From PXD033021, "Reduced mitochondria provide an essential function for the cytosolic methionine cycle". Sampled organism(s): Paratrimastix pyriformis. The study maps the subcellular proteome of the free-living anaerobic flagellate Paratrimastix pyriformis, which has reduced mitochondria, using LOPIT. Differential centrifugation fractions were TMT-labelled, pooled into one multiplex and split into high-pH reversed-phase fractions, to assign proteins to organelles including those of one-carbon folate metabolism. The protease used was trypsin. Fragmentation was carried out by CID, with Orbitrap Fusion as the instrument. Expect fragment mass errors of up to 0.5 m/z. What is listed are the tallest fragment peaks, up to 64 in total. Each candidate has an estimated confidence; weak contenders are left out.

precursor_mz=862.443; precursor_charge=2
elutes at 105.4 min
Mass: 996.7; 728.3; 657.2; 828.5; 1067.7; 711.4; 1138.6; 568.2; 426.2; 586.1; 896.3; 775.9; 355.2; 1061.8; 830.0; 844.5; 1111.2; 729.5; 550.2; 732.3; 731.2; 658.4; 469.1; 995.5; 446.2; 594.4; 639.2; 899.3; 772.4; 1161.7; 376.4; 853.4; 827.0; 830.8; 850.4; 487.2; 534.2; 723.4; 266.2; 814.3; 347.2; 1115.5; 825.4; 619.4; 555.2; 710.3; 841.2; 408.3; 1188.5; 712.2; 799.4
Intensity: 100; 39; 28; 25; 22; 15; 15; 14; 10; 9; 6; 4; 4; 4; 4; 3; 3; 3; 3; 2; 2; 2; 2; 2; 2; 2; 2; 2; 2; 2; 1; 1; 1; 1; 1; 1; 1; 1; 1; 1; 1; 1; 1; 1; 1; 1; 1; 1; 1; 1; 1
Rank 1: [Acetyl]-MEPSVAAPAPPEEK[TMT6plex] (prob. 0.99)
Chemical formula: C73[13C]4H123N16[15N]O25S | Intensity explained: 79% | Bond coverage: 7 of 13 | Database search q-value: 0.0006 | Protein match: Uncharacterized protein (PAPYR_1859, A0ABQ8URG2) | Species: Paratrimastix pyriformis | Residues whose order the peaks leave open: P3-V5, P8-A9, P11-K14
Matched peaks:
* 731.2 = y4
* 828.5 = y5
* 996.7 = y7
* 1067.7 = y8
* 1138.6 = y9
* 711.4 = y12++
* 775.9 = y13++
* 586.1 = b5
* 657.2 = b6
* 728.3 = b7
* 896.3 = b9
* 469.1 = b4-H2O
* 568.2 = b5-H2O
* 658.4 = b6 isotope